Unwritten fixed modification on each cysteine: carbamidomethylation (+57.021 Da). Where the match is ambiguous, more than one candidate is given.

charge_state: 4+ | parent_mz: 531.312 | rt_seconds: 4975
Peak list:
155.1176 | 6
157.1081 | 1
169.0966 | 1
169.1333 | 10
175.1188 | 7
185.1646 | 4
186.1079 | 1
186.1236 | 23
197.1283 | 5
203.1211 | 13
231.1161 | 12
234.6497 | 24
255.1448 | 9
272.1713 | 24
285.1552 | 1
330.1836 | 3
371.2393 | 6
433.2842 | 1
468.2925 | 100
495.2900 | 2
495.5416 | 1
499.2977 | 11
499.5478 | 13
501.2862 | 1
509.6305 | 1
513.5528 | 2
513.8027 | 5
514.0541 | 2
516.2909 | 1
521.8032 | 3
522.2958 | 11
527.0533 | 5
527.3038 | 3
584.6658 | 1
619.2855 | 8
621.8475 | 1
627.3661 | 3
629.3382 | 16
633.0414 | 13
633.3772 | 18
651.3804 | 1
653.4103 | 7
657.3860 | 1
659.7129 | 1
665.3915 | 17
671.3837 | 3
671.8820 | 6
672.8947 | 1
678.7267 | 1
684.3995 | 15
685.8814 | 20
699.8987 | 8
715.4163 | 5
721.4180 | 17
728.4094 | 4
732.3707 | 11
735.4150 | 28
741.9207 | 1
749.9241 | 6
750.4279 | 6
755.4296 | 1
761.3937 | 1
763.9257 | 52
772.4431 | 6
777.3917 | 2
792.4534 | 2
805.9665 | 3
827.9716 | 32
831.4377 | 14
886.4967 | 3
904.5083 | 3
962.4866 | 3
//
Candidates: {"AGPPTRPTPRPELVGKPVPR": "very strong, 99%"}
Formula: C95H160N30O25; Calculated monoisotopic mass: 2121.2171 Da; Intensity explained: 73%; Bonds covered: 12 of 19; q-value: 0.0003; Residues whose order the peaks leave open: P4-R10, P11-E12
Fragment matches: 157.1081 -> y1-H2O; 169.1333 -> internal PV-CO; 175.1188 -> y1; 186.1236 -> y3++; 197.1283 -> internal PV; 234.6497 -> y4++; 255.1448 -> y2-NH3; 272.1713 -> y2; 330.1836 -> b7-H2O++; 371.2393 -> y3; 433.2842 -> y8++; 468.2925 -> y4; 499.2977 -> y18++++; 499.5478 -> y18++++ isotope; 513.5528 -> y19++++; 513.8027 -> y19++++ isotope; 514.0541 -> y19++++ 2nd isotope; 516.2909 -> b10++; 527.0533 -> precursor-NH3++++; 527.3038 -> precursor-NH3++++ isotope; 584.6658 -> b17+++; 629.3382 -> b12++; 633.0414 -> y17+++; 633.3772 -> y17+++ isotope; 653.4103 -> y6; 665.3915 -> y18+++; 684.3995 -> y19+++; 685.8814 -> b13++; 735.4150 -> b14++; 761.3937 -> b8-NH3; 763.9257 -> b15++; 827.9716 -> b16++

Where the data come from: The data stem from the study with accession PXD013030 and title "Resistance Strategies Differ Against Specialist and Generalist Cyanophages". Experimental condition: organism: Synechococcus; treatment: uninfected. Enzymatic digestion was performed using trypsin. Instrument: Q Exactive; fragmentation: HCD.